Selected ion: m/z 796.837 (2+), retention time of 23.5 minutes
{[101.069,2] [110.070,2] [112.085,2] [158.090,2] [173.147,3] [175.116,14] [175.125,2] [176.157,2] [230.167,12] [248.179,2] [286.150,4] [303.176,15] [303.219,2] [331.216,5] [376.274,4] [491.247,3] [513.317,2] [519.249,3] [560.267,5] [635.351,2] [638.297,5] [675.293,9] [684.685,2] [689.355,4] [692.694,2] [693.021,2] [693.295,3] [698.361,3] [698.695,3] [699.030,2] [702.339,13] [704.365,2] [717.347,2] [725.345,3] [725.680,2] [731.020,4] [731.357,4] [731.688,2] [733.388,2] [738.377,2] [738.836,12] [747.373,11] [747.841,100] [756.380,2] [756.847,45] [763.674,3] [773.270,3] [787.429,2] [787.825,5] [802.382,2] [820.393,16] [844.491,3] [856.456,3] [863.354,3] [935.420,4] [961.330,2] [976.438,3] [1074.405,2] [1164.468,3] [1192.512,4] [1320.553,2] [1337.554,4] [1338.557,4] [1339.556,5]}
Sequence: (tmt)-TC(cam)S(ph)DMGLSEQR
Probability: 0.99
Elemental formula: C56[13C]4H103N17[15N]O26PS2
Bond coverage: 9 of 10
Protein: Sphingosine kinase 2 (sphk2, A0AC58HJW8)
Organism: Danio rerio
Precursor neutral mass: 1591.659 Da
Fragment assignments: 101.069 [imm. Q], 112.085 [imm. R-17], 158.090 [y1-17], 175.116 [y1], 230.167 [tag ion], 286.150 [y2-17], 303.176 [y2], 303.219 [a1], 331.216 [b1], 491.247 [b2], 519.249 [y4], 560.267 [b3-98], 675.293 [b4-98], 689.355 [y6], 747.841 [prec-98^2], 773.270 [b4], 787.825 [prec-18^2], 802.382 [y7-18], 820.393 [y7], 863.354 [b6-98], 935.420 [y8], 961.330 [b6], 976.438 [b7-98], 1074.405 [b7], 1164.468 [y10-98], 1192.512 [b9-98]

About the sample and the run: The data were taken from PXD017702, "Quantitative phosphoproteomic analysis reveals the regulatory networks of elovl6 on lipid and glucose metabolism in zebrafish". Sample species: Danio rerio. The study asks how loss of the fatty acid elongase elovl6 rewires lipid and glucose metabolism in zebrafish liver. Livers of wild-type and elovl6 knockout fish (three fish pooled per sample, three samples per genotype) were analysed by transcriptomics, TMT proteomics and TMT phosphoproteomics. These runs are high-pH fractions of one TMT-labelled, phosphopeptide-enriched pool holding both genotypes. The sample: material: liver; extract: IMAC phosphopeptide enrichment; tmt mix: wild type and elovl6 knockout livers. Proteolysis: trypsin. Mass spectrometer: Q Exactive Plus. Fragmentation method: HCD.